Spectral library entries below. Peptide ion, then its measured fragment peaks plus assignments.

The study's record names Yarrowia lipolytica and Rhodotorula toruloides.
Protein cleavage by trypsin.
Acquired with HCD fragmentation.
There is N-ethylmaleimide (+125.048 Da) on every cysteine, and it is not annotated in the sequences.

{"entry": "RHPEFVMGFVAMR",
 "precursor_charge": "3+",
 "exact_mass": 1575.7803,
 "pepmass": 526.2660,
 "peakList": {"1057.537": [68, "y9+"], "954.461": [123, "b8+"], "910.459": [84, "y8+"], "839.459": 567, "823.456": 104, "811.394": [748, "y7+"], "774.394": 116, "766.399": [576, "b6+"], "756.449": 74, "755.440": 62, "738.399": [113, "a6+"], "726.378": 149, "724.387": 90, "688.383": 124, "680.353": [999, "y6+"], "675.291": 91, "667.330": [586, "b5+"], "623.334": [228, "y5+"], "553.310": 62, "521.499": 61, "520.263": [260, "b4+"], "516.793": 64, "509.255": 79, "498.310": 403, "493.740": 81, "477.735": [135, "b8++"], "476.775": 160, "476.264": [280, "y4+"], "466.087": 83, "455.269": 200, "450.305": 88, "449.220": [77, "b7++"], "447.723": 132, "427.266": 68, "420.234": 138, "413.223": 214, "395.265": 70, "383.702": [276, "b6++"], "378.725": 138, "377.195": [249, "y3+"], "369.705": 257, "342.185": 199, "334.168": [494, "b5++"], "320.170": 113, "314.170": 63, "294.167": [119, "b2+"], "279.134": 78, "260.634": [103, "b4++"], "227.102": [62, "internal-PE"], "219.150": 65, "213.159": 282, "211.143": 126, "200.138": 116, "185.164": 393, "183.148": 91, "178.320": 87, "175.118": [130, "y1+"], "173.128": 82, "148.222": 278, "147.112": 74, "136.074": 158, "130.086": 69, "120.080": [305, "immonium F"], "110.070": [71, "immonium H"]}}
Chance of being right: 0.99

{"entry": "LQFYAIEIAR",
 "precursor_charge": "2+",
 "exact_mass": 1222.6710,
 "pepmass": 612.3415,
 "peakList": {"1110.586": [20, "y9+"], "1093.564": [87, "y9-NH3+"], "982.532": [999, "y8+"], "835.465": [277, "y7+"], "672.402": [224, "y6+"], "601.365": [94, "y5+"], "594.817": 21, "592.118": 17, "555.800": [15, "y9++"], "546.793": [70, "y9-H2O++"], "493.207": 17, "488.281": [85, "y4+"], "422.172": 19, "389.217": [84, "b3+"], "382.172": [25, "internal-FYA"], "359.239": [25, "y3+"], "311.139": [19, "internal-FY"], "283.142": [35, "internal-FY-CO"], "248.137": 20, "246.154": [17, "y2+"], "242.148": [300, "b2+"], "225.122": [109, "b2-NH3+"], "214.153": [15, "a2+"], "208.095": 35, "178.318": 55, "175.118": [22, "y1+"], "157.132": 29, "136.075": [25, "immonium Y"], "131.116": 116, "130.474": 10, "130.064": 37}}
Chance of being right: 0.99

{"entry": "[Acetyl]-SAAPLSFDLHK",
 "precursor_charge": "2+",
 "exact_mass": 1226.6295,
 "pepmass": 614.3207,
 "peakList": {"1027.553": [37, "y9+"], "999.502": 14, "956.518": [999, "y8+"], "938.506": [54, "y8-H2O+"], "888.502": 103, "870.493": 55, "859.466": [89, "y7+"], "856.531": 15, "828.419": 33, "810.412": 72, "799.922": 36, "799.429": 17, "797.360": 15, "775.419": 388, "757.409": 21, "746.383": [199, "y6+"], "728.371": [16, "y6-H2O+"], "705.403": 34, "674.372": 122, "673.356": [19, "internal-PLSFDL"], "664.345": 15, "659.350": [47, "y5+"], "604.827": 103, "596.315": 43, "560.272": [29, "internal-PLSFD"], "553.298": 28, "549.800": [27, "y10++"], "545.329": 50, "535.287": 21, "530.248": 23, "514.282": [117, "y9++"], "512.283": [19, "y4+"], "492.294": 33, "478.764": [649, "y8++"], "469.758": [51, "y8-H2O++"], "452.251": 34, "435.750": 26, "430.302": 26, "425.239": 24, "424.255": 36, "409.244": 19, "407.228": 28, "397.256": [37, "y3+"], "369.177": [32, "b4+"], "339.166": 167, "317.218": 34, "311.171": 93, "298.176": [23, "internal-PLS"], "294.145": 23, "284.172": [33, "y2+"], "272.124": [220, "b3+"], "246.181": 37, "244.129": [30, "a3+"], "244.093": 15, "226.081": 18, "211.144": [40, "internal-PL"], "201.087": [175, "b2+"], "183.149": [53, "internal-PL-CO"], "183.076": [471, "b2-H2O+"], "178.314": 14, "155.081": 17, "147.112": [77, "y1+"], "130.086": [35, "y1-NH3+"], "129.102": [25, "y1-H2O+"]}}
Chance of being right: 0.99